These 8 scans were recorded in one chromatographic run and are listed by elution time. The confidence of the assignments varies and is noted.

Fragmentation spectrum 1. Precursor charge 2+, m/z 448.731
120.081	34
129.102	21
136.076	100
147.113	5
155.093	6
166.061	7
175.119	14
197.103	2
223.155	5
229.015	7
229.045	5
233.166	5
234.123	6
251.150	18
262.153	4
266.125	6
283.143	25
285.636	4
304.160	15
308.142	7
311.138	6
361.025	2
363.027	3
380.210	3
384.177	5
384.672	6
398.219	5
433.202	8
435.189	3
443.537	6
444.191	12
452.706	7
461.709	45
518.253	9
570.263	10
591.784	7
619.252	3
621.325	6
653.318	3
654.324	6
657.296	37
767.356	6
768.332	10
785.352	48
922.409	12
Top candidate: unidentified
Several fragments fit a peptide of similar m/z: YFLHQSHEER, 3+, precursor 449.21. Ions: 175.119: y1; 304.160: y2; 311.138: b2; 433.202: y3; 570.263: y4; 657.296: y5; 785.352: y6; 922.409: y7

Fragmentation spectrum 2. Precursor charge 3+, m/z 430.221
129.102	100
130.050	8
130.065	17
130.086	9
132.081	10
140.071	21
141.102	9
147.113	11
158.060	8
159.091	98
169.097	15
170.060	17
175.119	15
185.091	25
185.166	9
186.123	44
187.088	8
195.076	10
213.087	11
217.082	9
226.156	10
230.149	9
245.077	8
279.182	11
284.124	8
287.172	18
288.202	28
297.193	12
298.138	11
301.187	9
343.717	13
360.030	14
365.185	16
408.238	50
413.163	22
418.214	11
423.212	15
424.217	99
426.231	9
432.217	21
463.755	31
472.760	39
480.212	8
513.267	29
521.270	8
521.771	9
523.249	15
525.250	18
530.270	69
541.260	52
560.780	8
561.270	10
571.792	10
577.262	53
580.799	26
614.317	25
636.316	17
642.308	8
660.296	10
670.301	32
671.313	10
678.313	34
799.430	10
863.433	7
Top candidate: QTDEERLELR (confidence 98%)
Fragment matches: 424.217: p-H2O^3; 530.270: y8^2; 408.238: y6^2; 472.760: y7^2; 463.755: y7-H2O^2; 288.202: y2; 580.799: y9^2; 175.119: y1; 343.717: y5^2; 213.087: b2-NH3; 571.792: y9-H2O^2; 521.771: y8-H2O^2 M+1; 521.270: y8-H2O^2
Further peaks fit a co-eluting peptide: KPAEDEWGKTPDAM[+15.9949]K, 4+, precursor 430.46. Ions: 147.113: y1; 297.193: b3; 365.185: y3; 426.231: b4; 480.212: y4; 541.260: b5; 577.262: y5; 670.301: b6; 678.313: y6

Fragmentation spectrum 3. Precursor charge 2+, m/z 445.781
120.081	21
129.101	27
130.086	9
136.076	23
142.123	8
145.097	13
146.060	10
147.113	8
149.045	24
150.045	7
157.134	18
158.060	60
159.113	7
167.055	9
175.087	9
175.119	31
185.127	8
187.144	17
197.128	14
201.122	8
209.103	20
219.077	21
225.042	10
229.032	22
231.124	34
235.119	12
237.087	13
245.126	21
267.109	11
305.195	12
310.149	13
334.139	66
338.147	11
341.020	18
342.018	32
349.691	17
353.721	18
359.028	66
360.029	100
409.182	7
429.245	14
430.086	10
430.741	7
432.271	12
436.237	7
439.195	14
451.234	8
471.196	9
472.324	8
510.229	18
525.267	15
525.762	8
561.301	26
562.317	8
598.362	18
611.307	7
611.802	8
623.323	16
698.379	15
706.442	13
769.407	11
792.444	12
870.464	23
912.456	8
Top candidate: unidentified

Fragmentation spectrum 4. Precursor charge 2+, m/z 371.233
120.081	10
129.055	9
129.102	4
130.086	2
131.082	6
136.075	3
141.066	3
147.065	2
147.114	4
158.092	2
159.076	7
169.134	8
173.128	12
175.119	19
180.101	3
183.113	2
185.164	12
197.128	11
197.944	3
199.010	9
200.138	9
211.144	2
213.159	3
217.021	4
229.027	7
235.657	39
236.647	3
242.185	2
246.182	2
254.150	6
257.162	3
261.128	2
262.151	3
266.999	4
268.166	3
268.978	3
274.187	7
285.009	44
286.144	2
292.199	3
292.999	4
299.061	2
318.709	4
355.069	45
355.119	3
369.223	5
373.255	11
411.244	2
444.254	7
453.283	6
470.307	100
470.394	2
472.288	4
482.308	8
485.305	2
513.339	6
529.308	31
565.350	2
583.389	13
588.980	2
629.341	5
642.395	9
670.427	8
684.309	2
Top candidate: ASLPVVR (confidence 95%)
Fragment matches: 470.307: y4; 235.657: y4^2; 175.119: y1; 583.389: y5; 373.255: y3; 197.128: int. PV; 169.134: int. PV-CO; 670.427: y6; 274.187: y2; 159.076: b2; 453.283: y4-NH3; 131.082: a2; 254.150: b3-H2O; 257.162: y2-NH3; 292.199: y5^2; 141.066: b2-H2O; 211.144: int. LP; 158.092: y1-NH3

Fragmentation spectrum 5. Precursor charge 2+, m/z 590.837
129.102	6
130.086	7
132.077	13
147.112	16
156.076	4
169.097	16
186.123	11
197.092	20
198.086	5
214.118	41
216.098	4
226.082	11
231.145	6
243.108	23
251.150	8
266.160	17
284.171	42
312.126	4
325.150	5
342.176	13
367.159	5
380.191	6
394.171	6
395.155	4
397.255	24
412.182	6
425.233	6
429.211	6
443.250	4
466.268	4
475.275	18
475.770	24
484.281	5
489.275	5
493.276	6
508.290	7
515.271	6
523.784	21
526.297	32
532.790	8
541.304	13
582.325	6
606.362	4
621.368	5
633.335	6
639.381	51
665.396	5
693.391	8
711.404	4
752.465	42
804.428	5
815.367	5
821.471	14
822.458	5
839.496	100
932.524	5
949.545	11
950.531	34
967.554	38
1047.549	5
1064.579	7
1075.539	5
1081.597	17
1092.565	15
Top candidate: unknown

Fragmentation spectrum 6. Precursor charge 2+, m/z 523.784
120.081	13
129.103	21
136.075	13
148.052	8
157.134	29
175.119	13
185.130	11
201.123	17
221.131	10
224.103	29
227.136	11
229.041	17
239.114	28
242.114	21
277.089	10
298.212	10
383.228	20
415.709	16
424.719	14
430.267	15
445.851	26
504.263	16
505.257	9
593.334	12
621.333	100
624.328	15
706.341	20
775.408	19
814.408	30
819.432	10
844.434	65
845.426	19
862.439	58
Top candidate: unidentified

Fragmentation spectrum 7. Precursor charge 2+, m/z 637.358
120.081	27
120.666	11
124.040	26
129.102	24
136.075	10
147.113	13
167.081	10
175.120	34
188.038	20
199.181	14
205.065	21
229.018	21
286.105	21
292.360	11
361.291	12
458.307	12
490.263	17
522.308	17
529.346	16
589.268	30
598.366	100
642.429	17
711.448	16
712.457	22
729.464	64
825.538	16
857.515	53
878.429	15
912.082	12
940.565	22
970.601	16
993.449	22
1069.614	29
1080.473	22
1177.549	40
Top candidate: unknown

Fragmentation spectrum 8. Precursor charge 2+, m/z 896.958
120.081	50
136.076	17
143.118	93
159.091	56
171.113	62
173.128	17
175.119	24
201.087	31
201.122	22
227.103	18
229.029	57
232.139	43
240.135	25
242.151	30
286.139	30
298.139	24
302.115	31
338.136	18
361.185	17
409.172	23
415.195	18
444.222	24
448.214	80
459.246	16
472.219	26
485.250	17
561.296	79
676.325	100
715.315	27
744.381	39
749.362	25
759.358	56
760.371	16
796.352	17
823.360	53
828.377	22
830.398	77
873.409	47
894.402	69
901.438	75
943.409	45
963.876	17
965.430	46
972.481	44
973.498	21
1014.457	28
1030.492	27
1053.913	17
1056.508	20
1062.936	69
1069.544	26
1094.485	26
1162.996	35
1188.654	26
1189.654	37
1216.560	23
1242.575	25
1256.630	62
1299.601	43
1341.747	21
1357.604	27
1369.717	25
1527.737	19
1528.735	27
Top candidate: no confident match

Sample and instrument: The origin of the sample is Homo sapiens. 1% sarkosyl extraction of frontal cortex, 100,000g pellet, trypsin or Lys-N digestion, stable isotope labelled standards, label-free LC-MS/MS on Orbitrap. The sample: material: frontal cortex; clinical group: Alzheimer's disease. Protease used: trypsin. Acquired on Orbitrap Eclipse with HCD.